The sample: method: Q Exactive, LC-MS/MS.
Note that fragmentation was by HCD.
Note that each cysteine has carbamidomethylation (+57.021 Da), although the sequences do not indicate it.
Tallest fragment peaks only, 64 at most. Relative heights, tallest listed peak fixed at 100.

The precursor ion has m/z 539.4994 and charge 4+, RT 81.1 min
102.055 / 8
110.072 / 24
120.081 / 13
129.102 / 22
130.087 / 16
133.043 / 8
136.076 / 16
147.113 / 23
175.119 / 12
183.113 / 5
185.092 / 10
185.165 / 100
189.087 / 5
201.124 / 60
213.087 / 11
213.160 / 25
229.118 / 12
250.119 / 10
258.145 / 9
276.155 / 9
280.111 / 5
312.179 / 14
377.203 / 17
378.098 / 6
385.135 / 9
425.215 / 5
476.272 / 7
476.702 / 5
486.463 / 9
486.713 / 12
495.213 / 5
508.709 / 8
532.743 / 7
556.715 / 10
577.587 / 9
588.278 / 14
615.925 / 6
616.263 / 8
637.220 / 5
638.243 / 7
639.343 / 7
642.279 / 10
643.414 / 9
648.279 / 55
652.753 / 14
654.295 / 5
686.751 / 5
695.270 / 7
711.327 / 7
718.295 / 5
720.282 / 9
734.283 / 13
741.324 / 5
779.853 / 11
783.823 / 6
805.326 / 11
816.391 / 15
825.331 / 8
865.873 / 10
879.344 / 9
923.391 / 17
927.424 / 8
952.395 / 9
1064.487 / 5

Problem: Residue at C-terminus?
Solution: Lysine, written K.

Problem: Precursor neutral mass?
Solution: Take the m/z, subtract 1.00728, multiply what remains by 4, and you get 2153.968 Da.

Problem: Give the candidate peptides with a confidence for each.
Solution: VIPDGDHDLEHCQYVTEK
Estimated confidence: almost certain

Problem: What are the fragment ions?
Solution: 185.165 [a2]; 201.124 [internal-VT]; 648.279 [y16^3]; 213.160 [b2]; 110.072 [imm. H]; 147.113 [y1]; 129.102 [y1-18]; 923.391 [y15^2]; 377.203 [y3]; 130.087 [y1-17]; 136.076 [imm. Y]; 229.118 [internal-DL]; 486.713 [y16^4 M+1]; 779.853 [y12^2]; 213.087 [internal-PD]; 865.873 [y14^2]; 185.092 [internal-PD-28]; 486.463 [y16^4]; 577.587 [y14^3]; 385.135 [internal-PDGD]; 258.145 [y2-18]; 276.155 [y2]; 102.055 [imm. E]; 616.263 [y15^3 M+1]; 927.424 [y7]; 133.043 [imm. C(cam)]; 532.743 [y8^2]; 639.343 [y5]; 476.272 [y4]; 711.327 [y11^2]; 615.925 [y15^3]; 183.113 [internal-VT-18]; 637.220 [internal-PDGDHD]; 1064.487 [y8]